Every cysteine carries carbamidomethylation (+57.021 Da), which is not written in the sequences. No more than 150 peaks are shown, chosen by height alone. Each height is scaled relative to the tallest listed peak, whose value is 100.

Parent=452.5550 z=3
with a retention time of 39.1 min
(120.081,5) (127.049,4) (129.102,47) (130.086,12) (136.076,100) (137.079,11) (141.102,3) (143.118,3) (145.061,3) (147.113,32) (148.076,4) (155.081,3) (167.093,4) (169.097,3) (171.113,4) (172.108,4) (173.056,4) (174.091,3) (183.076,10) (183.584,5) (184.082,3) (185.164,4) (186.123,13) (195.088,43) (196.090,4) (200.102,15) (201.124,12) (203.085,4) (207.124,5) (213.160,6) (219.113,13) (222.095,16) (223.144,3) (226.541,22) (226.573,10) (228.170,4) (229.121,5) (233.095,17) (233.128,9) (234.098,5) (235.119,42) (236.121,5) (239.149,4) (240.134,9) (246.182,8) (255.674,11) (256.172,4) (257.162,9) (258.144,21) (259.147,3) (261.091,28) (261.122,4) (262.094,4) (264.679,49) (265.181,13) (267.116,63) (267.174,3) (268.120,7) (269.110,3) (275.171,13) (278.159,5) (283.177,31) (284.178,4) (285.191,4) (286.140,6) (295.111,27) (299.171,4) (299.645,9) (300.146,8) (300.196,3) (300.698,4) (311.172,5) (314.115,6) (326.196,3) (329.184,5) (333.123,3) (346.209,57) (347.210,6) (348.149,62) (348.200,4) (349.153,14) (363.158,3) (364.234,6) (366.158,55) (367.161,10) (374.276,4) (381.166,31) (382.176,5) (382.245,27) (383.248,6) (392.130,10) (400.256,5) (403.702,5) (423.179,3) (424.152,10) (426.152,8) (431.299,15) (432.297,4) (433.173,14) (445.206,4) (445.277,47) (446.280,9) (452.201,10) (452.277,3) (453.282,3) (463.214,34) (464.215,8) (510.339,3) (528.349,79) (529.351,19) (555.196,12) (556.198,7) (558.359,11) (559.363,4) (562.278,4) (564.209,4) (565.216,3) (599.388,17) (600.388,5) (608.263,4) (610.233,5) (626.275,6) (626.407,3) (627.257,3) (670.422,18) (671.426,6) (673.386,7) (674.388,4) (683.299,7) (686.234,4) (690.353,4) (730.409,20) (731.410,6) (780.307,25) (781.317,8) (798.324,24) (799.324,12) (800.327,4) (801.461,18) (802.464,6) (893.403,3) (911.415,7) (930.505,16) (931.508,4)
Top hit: MYMEMAAPGKVK - 0.99
Modifications: none | Molecular formula: C59H98N14O16S3 | Theoretical neutral mass: 1354.6447 Da | Precursor error: -1.2 ppm | Explained intensity: 40% | Bonds covered: 10 of 11 | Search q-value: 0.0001 | Order not fixed by the main ion series: M1-Y2
Peaks accounted for: 147.113 (y1); 246.182 (y2); 374.276 (y3); 431.299 (y4); 528.349 (y5); 264.679 (y5^2); 599.388 (y6); 300.196 (y6^2); 670.422 (y7); 801.461 (y8); 930.505 (y9); 295.111 (b2); 426.152 (b3); 555.196 (b4); 686.234 (b5); 129.102 (y1-18); 130.086 (y1-17); 228.170 (y2-18); 267.116 (a2); 240.134 (AAP internal); 283.177 (PGK internal); 285.191 (GKV internal); 382.245 (PGKV internal); 392.130 (MEM internal); 424.152 (YME internal); 136.076 (immonium Y); 137.079 (immonium Y iso1); 265.181 (y5^2 iso1); 268.120 (a2 iso1); 284.178 (PGK internal iso1); 383.248 (PGKV internal iso1); 529.351 (y5 iso1); 556.198 (b4 iso1); 600.388 (y6 iso1); 671.426 (y7 iso1); 802.464 (y8 iso1); 931.508 (y9 iso1)
Probable second peptide in the scan: HPMPYGDLVAQK, charge 3, m/z 452.56; its peaks: 235.119 (b2); 275.171 (y2); 346.209 (y3); 366.158 (b3); 445.277 (y4); 463.214 (b4); 558.359 (y5); 626.275 (b5); 673.386 (y6); 683.299 (b6); 730.409 (y7); 798.324 (b7)

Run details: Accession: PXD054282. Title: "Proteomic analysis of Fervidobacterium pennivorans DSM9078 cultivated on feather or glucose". The sample was sourced from Fervidobacterium pennivorans DSM 9078. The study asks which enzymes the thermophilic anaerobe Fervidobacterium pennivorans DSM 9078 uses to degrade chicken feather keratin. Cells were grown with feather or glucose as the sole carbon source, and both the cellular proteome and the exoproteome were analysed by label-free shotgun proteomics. The sample: strain: DSM 9078; genome: CP003260. Protease: trypsin. The instrument in this experiment was Orbitrap Exploris 480.